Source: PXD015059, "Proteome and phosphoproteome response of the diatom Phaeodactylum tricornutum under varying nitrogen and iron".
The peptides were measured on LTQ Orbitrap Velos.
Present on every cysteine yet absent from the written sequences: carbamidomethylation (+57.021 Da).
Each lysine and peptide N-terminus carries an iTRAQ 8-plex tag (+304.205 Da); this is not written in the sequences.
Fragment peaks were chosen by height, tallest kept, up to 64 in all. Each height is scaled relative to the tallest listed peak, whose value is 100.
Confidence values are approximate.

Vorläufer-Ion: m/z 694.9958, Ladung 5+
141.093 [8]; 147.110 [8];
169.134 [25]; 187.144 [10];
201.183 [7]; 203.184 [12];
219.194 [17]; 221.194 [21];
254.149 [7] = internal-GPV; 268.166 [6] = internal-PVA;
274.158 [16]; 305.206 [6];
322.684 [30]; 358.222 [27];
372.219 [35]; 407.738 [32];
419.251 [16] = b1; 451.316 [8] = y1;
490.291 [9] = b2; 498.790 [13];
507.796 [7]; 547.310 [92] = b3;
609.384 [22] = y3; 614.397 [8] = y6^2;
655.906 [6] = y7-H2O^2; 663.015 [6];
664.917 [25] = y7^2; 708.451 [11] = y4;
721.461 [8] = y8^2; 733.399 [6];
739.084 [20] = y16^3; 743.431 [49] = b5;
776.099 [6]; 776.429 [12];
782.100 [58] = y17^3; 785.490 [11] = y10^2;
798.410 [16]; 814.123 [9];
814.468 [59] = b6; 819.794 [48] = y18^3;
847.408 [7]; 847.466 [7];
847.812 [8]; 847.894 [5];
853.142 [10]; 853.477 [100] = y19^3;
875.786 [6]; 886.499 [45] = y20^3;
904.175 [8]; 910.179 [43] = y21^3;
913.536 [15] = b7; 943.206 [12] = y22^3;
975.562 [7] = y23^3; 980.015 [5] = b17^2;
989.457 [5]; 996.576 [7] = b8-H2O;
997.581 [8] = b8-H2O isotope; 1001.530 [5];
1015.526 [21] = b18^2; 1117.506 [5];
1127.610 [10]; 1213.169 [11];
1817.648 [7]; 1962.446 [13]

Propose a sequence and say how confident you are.
NAGPVAVTIETTRGDDGALTSKVGTK, probability 0.99

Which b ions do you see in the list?
b1, b2, b3, b5, b6, b7, b17 and b18.